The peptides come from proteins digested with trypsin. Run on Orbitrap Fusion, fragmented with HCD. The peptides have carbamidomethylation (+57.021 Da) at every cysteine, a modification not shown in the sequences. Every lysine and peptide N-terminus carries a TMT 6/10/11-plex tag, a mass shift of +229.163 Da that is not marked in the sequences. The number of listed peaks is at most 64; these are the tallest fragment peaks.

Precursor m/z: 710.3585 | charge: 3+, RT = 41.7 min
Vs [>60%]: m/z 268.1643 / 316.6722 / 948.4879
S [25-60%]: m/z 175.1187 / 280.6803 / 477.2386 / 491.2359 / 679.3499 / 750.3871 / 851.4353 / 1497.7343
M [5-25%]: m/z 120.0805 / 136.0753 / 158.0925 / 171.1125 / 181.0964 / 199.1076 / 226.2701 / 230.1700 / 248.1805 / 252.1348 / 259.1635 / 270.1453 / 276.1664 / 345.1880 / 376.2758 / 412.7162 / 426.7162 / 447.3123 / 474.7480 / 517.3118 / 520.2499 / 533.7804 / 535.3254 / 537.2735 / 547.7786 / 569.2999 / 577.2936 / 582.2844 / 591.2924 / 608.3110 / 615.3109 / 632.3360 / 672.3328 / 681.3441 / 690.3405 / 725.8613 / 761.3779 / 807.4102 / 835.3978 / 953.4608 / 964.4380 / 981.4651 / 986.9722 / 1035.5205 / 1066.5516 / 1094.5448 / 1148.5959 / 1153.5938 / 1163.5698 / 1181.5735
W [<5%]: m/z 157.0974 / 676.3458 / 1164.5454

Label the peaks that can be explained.
y1 = 175.1187, y2 = 276.1664, y4 = 537.2735, y5 = 608.3110, y6 = 679.3499, y7 = 750.3871, y8 = 851.4353, y9 = 948.4879, y9^2 = 474.7480, y10 = 1035.5205, y11 = 1148.5959, y14 = 1497.7343, b2 = 517.3118, b2^2 = 259.1635, b3 = 632.3360, b3^2 = 316.6722, b4^2 = 345.1880, b5^2 = 426.7162, b6 = 981.4651, b6^2 = 491.2359, b7 = 1094.5448, b7^2 = 547.7786, b8 = 1181.5735, b8^2 = 591.2924, b10^2 = 690.3405, b11^2 = 725.8613, b12^2 = 761.3779, y1-NH3 = 158.0925, y4-NH3 = 520.2499, b3-NH3 = 615.3109, b4-NH3 = 672.3328, b5-NH3 = 835.3978, b6-NH3 = 964.4380, b8-H2O = 1163.5698, b8-NH3 = 1164.5454, b8-H2O^2 = 582.2844, b10-H2O^2 = 681.3441, a7 = 1066.5516, internal-PT-CO = 171.1125, internal-PT-H2O = 181.0964, internal-PT = 199.1076, internal-PTA-H2O = 252.1348, internal-PTA = 270.1453, F immonium = 120.0805, Y immonium = 136.0753, cleaved tag = 230.1700

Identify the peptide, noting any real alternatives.
MRN(deam)GYELSPTAAANFTR
Estimated probability: 99%